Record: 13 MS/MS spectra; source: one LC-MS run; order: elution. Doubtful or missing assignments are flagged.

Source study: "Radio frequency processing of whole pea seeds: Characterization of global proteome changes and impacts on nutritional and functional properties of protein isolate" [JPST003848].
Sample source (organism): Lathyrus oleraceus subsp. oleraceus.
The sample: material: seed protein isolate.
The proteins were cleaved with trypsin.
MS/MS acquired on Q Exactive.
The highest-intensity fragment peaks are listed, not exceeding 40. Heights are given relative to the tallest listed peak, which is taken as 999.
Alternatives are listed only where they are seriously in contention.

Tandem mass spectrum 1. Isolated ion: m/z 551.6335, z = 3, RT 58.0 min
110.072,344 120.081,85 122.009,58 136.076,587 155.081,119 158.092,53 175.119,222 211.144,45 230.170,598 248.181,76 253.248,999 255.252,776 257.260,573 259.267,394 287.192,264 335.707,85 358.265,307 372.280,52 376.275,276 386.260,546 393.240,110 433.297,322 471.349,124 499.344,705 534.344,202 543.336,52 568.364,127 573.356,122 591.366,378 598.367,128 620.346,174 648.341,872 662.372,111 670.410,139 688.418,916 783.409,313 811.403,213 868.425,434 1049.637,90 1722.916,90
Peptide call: [+229.1629]-GVLC[+45.9877]YGPPGTGK[+229.1629]
ID confidence: 0.90
Peak labels:
376.275,y1
433.297,y2
534.344,y3
591.366,y4
688.418,y5
393.240,y6^2
287.192,b1
386.260,b2
499.344,b3
648.341,b4
811.403,b5
868.425,b6
573.356,y4-18
670.410,y5-18
335.707,y5-18^2
358.265,a2
471.349,a3
620.346,a4
783.409,a5
155.081,internal GP
136.076,immonium Y
230.170,intact tag

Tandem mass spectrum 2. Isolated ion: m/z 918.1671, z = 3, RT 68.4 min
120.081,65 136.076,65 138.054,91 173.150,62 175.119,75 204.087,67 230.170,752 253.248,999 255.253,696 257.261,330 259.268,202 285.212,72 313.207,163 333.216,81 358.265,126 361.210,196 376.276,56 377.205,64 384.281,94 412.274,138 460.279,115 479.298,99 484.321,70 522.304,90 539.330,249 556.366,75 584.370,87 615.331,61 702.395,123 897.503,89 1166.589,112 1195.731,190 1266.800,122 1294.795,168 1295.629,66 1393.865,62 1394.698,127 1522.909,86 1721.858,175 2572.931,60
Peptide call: [+229.1629]-MVPTK[+229.1629]PM[+15.9949]VVETFSEYPPLGR
ID confidence: 0.45
Other contenders: [+229.1629]-M[+15.9949]VPTK[+229.1629]PMVVETFSEYPPLGR (prob. 0.40)
These differ only in where the modification sits.
Peak labels for the first candidate:
175.119,y1
539.330,y5
702.395,y6
1166.589,y10
1295.629,y11
1394.698,y12
361.210,b1
460.279,b2
522.304,y5-17
1195.731,b7-64
1294.795,b8-64
1393.865,b9-64
1522.909,b10-64
333.216,a1
556.366,internal PTK[+229.1629]
120.081,immonium F
136.076,immonium Y
230.170,intact tag

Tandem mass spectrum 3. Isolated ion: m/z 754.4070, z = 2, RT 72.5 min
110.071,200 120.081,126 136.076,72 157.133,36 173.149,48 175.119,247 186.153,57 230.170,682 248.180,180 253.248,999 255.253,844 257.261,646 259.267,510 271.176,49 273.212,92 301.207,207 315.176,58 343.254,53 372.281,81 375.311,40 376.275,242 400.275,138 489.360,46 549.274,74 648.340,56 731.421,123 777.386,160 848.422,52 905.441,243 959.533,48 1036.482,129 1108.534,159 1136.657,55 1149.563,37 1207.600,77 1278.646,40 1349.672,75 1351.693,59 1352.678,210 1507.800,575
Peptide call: [+229.1629]-AVC[+45.9877]VEAGMLALR
ID confidence: 0.90
Peak labels:
175.119,y1
731.421,y7
959.533,y9
1108.534,y10
1207.600,y11
301.207,b1
400.275,b2
549.274,b3
648.340,b4
777.386,b5
848.422,b6
905.441,b7
1036.482,b8
1149.563,b9
271.176,y2-17
273.212,a1
372.281,a2
1507.800,precursor
230.170,intact tag

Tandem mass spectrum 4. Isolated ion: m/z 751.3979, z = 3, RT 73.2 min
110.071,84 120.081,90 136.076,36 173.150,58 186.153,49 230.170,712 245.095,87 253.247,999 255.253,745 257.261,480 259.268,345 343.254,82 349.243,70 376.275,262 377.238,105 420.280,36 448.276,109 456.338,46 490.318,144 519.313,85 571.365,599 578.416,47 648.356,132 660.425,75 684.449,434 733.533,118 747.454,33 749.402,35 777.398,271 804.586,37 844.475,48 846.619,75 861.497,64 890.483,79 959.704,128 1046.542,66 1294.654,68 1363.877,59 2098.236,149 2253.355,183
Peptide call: [+229.1629]-LIDIPM[+15.9949]SNC[+45.9877]INSGINK[+229.1629]
ID confidence: 0.90
Peak labels:
376.275,y1
490.318,y2
660.425,y4
747.454,y5
861.497,y6
343.254,b1
456.338,b2
571.365,b3
684.449,b4
844.475,y6-17
230.170,intact tag

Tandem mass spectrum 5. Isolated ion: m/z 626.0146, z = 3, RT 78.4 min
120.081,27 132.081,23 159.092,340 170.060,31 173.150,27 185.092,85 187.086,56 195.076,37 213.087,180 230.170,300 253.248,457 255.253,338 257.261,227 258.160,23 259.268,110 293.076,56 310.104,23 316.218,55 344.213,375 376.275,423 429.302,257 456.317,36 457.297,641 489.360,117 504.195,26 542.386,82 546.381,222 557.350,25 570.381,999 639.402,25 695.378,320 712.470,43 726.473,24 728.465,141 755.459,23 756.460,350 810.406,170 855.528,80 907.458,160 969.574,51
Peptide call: [+229.1629]-NILWVNPDC[+45.9877]GLK[+229.1629]
ID confidence: 0.90
Peak labels:
376.275,y1
489.360,y2
546.381,y3
695.378,y4
810.406,y5
907.458,y6
344.213,b1
457.297,b2
570.381,b3
756.460,b4
855.528,b5
969.574,b6
316.218,a1
429.302,a2
542.386,a3
728.465,a4
185.092,internal PD-28
213.087,internal PD
159.092,immonium W
230.170,intact tag

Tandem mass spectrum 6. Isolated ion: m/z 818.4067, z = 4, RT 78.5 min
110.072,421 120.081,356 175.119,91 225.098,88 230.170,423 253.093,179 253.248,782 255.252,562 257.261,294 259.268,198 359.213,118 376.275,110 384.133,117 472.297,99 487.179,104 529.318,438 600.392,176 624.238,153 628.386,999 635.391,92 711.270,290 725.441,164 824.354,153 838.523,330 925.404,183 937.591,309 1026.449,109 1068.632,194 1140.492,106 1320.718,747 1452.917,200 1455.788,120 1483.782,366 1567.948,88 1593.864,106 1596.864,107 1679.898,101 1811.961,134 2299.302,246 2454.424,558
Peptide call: [+229.1629]-ELGVPIVMHDYLTGGFTANTTLSHYC[+45.9877]R
ID confidence: 0.90
Peak labels:
175.119,y1
487.179,y3
624.238,y4
711.270,y5
824.354,y6
925.404,y7
1026.449,y8
1140.492,y9
359.213,b1
472.297,b2
529.318,b3
628.386,b4
725.441,b5
838.523,b6
937.591,b7
1068.632,b8
1320.718,b10
1483.782,b11
1596.864,b12
1811.961,b15
1679.898,b13-18
600.392,a4
1455.788,a11
225.098,internal SH
253.093,internal HD
384.133,internal MHD
110.072,immonium H
120.081,immonium F
230.170,intact tag

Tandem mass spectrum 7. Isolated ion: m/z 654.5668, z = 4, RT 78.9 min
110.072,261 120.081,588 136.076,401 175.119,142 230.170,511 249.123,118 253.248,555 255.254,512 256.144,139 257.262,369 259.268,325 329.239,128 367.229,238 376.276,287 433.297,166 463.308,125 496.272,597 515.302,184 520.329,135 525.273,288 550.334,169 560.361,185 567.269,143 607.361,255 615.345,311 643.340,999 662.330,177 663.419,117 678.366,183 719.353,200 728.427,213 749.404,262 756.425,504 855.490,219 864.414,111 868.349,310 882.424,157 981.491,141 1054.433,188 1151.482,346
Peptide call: [+229.1629]-HEFIVVEFYAPWC[+45.9877]GHC[+45.9877]K[+229.1629]
ID confidence: 0.90
Peak labels:
376.276,y1
525.273,y2
662.330,y3
719.353,y4
868.349,y5
1054.433,y6
1151.482,y7
367.229,b1
496.272,b2
643.340,b3
756.425,b4
855.490,b5
615.345,a3
728.427,a4
110.072,immonium H
120.081,immonium F
136.076,immonium Y
230.170,intact tag

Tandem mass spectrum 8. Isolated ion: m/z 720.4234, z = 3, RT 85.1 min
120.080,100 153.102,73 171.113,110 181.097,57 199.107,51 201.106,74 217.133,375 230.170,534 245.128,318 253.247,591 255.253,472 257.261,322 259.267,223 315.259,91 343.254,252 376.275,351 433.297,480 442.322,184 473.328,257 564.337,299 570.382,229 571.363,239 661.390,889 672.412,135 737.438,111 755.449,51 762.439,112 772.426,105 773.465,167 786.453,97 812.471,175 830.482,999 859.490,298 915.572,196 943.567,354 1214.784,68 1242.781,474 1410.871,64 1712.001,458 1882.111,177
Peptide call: [+229.1629]-LVETTGIPFLPTPMGK[+229.1629]
ID confidence: 0.99
Peak labels:
376.275,y1
433.297,y2
564.337,y3
661.390,y4
762.439,y5
859.490,y6
343.254,b1
442.322,b2
571.363,b3
672.412,b4
773.465,b5
830.482,b6
943.567,b7
755.449,b5-18
812.471,b6-18
315.259,a1
915.572,a7
171.113,internal GI
181.097,internal PT-18
199.107,internal PT
217.133,internal PF-28
245.128,internal PF
120.080,immonium F
230.170,intact tag
Apparently also in the isolation window: [+229.1629]-LSVNELK[+229.1629]PAVSDIGAALGLPPK[+229.1629], 4+, precursor 719.94. Ions: y2 473.328, y3 570.382, b7 1242.781, b9 1410.871, b12 1712.001, b14 1882.111

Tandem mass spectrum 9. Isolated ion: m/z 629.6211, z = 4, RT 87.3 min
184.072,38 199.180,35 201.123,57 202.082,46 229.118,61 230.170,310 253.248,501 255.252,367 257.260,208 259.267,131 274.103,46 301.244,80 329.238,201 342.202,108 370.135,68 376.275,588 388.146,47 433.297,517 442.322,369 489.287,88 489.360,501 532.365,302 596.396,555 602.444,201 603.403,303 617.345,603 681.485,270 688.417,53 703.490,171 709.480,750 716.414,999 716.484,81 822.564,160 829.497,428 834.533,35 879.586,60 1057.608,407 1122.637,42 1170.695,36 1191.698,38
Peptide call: [+229.1629]-VLPGLIGGSADLASSNMTLLK[+229.1629]
ID confidence: 0.85
Other contenders: [+229.1629]-VLPGLLGGSADLASSNMTLLK[+229.1629] (prob. 0.15)
Mass alone cannot separate the I and L versions.
Peak labels for the first candidate:
376.275,y1
489.360,y2
602.444,y3
703.490,y4
834.533,y5
1122.637,y8
329.238,b1
442.322,b2
596.396,b4
709.480,b5
822.564,b6
879.586,b7
1191.698,b11-18
301.244,a1
681.485,a5
184.072,internal GGS-18
202.082,internal GGS
274.103,internal SAD
230.170,intact tag
Apparently also in the isolation window: [+229.1629]-TSAQVILDLIAVGK[+229.1629], 3+, precursor 629.40. Ions: y2 433.297, b3 489.287, y3 532.365, y4 603.403, b4 617.345, b5 716.414, y5 716.484, b6 829.497, b8 1057.608, b9 1170.695

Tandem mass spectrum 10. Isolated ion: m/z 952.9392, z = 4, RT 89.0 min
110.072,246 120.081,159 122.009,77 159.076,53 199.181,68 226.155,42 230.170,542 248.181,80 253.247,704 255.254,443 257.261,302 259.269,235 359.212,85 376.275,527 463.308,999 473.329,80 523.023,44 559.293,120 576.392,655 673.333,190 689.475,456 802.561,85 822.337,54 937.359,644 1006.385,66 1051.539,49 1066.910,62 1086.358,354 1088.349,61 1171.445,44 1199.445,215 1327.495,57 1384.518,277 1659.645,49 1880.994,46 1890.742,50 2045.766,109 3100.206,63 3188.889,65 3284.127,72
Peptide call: [+229.1629]-EAENC[+45.9877]DC[+45.9877]LQGFQVC[+45.9877]HSLGGGTGSGMGTLLISK[+229.1629]
ID confidence: 0.90
Peak labels:
376.275,y1
463.308,y2
576.392,y3
689.475,y4
802.561,y5
359.212,b1
559.293,b3
673.333,b4
822.337,b5
937.359,b6
1086.358,b7
1199.445,b8
1327.495,b9
1384.518,b10
1659.645,b12
1171.445,b19-17^2
159.076,internal GT
110.072,immonium H
120.081,immonium F
230.170,intact tag

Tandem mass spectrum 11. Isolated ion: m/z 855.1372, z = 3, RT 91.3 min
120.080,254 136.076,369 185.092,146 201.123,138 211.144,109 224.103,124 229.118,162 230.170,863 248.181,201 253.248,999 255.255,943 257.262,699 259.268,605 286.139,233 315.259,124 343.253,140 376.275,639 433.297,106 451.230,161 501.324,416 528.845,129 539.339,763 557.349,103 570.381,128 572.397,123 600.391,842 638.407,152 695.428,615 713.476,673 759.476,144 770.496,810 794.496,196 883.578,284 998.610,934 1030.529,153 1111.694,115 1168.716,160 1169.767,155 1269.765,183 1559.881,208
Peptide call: [+229.1629]-LGTVIGIDLGTTYSC[+45.9877]VGVYK[+229.1629]
ID confidence: 0.90
Peak labels:
376.275,y1
539.339,y2
638.407,y3
695.428,y4
794.496,y5
1030.529,y7
343.253,b1
501.324,b3
600.391,b4
713.476,b5
770.496,b6
883.578,b7
998.610,b8
1111.694,b9
1168.716,b10
1269.765,b11
315.259,a1
572.397,a4
201.123,internal TV
229.118,internal ID
286.139,internal GID
136.076,immonium Y
230.170,intact tag

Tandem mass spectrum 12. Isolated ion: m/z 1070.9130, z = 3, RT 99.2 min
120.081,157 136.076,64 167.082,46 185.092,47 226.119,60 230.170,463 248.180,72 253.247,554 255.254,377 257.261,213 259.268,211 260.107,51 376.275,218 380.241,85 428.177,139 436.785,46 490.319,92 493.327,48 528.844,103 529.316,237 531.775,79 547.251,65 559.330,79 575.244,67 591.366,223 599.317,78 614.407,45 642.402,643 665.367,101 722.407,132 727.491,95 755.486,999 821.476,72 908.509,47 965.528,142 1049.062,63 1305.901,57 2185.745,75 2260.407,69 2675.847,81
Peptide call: [+229.1629]-GLELIPSENFTSLSVMQAVGSVMTNK[+229.1629]
ID confidence: 0.90
Peak labels:
376.275,y1
490.319,y2
591.366,y3
722.407,y4
821.476,y5
908.509,y6
965.528,y7
529.316,b3
642.402,b4
755.486,b5
614.407,a4
727.491,a5
167.082,internal PS-18
185.092,internal PS
260.107,internal MQ
428.177,internal PSEN
575.244,internal PSENF
120.081,immonium F
230.170,intact tag

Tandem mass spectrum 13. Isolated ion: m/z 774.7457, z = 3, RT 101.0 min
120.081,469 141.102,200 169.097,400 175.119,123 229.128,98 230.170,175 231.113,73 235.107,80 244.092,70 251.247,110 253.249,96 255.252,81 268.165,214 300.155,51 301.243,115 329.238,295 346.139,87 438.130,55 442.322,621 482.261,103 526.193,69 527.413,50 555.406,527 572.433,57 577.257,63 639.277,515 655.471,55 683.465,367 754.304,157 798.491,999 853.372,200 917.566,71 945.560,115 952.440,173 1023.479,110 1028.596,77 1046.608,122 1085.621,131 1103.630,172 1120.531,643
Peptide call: [+229.1629]-VLLQDFTGVPAVVDLAC[+45.9877]MR
ID confidence: 0.90
Peak labels:
175.119,y1
526.193,y4
639.277,y5
754.304,y6
853.372,y7
952.440,y8
1023.479,y9
1120.531,y10
329.238,b1
442.322,b2
555.406,b3
683.465,b4
798.491,b5
945.560,b6
1046.608,b7
1103.630,b8
438.130,y3-17
1028.596,b7-18
1085.621,b8-18
301.243,a1
527.413,a3
655.471,a4
917.566,a6
141.102,internal PA-28
169.097,internal PA
244.092,internal QD
268.165,internal VPA
300.155,internal DLA
482.261,internal PAVVD
120.081,immonium F
230.170,intact tag